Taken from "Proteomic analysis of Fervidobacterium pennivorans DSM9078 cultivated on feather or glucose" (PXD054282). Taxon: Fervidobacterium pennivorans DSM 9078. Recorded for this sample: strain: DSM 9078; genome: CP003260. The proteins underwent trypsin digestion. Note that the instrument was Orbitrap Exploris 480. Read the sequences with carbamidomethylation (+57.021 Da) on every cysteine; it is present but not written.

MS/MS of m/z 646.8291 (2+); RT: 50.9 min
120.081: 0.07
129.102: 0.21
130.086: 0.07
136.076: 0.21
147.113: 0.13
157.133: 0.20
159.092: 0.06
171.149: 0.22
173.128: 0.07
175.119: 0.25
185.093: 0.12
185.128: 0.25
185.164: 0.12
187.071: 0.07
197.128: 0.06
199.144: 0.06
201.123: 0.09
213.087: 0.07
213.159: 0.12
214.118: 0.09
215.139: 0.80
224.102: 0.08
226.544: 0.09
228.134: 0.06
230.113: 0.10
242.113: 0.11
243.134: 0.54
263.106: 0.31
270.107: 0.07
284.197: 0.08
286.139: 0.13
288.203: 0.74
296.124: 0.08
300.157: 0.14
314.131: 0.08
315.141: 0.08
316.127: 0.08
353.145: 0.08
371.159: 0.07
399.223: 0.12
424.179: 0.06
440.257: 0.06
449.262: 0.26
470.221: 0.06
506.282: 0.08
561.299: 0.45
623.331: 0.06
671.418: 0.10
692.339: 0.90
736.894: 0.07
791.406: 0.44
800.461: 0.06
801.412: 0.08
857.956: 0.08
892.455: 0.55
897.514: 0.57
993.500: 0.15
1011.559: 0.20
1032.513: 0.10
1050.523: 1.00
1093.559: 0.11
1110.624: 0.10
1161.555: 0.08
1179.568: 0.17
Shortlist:
- LEGTTVMGTDLR, 99%
Modifications: none
Monoisotopic mass: 1291.6442 Da
Mass error: -0.4 ppm
Explained intensity: 54%
Cleavages seen: 9 of 11
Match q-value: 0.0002
From protein: UDP-N-acetylglucosamine 1-carboxyvinyltransferase (murA, H9U9P4)
Protein's organism: Fervidobacterium pennivorans
Neutral mass: 1291.644 Da
Fragment annotation: 173.128 -> int TV-CO | 175.119 -> y1 | 187.071 -> int EG | 201.123 -> int TV | 215.139 -> a2 | 243.134 -> b2 | 288.203 -> y2 | 300.157 -> b3 | 561.299 -> y5 | 692.339 -> y6 | 791.406 -> y7 | 892.455 -> y8 | 993.500 -> y9 | 1032.513 -> y10-H2O | 1050.523 -> y10 | 1161.555 -> y11-H2O | 1179.568 -> y11